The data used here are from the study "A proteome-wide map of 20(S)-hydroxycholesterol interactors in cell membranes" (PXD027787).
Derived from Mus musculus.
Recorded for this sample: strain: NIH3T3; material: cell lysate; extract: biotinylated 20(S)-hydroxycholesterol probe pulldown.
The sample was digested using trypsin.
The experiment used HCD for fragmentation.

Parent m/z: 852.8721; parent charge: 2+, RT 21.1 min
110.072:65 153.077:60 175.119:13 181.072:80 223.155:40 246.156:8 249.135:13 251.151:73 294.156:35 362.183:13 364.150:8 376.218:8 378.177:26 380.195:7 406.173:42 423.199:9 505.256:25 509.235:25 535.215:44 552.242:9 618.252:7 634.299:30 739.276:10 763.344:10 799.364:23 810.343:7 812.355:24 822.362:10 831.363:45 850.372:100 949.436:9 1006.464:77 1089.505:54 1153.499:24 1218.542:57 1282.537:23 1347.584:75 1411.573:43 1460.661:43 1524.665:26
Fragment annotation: 175.119 (y1 +R), 246.156 (y2 +A), 505.256 (y4 +MQ), 634.299 (y5 +E), 763.344 (y6 +E), 850.372 (y7 +S), 949.436 (y8 +V), 1006.464 (y9 +G), 1153.499 (y10 +M[Oxidation]), 1282.537 (y11 +E), 1411.573 (y12 +E), 1524.665 (y13 +L), 181.072 (b1 +[Carbamyl]-H), 294.156 (b2 +L), 423.199 (b3 +E), 552.242 (b4 +E), 1089.505 (y10-CH4SO), 1218.542 (y11-CH4SO), 1347.584 (y12-CH4SO), 1460.661 (y13-CH4SO), 153.077 (a1), 110.072 (immonium H)
Rank 1: [Carbamyl]-HLEEM[Oxidation]GVSEEMQAR
Assignment confidence: probable
Monoisotopic mass: 1703.7243 Da | Mass error: +3.1 ppm | Matched intensity: 67% | Source protein: Prostacyclin synthase (Ptgis, O35074) | Position in protein: 263-276 | Organism: Mus musculus | Neutral mass: 1703.730 Da | Residues whose order the peaks leave open: M11-Q12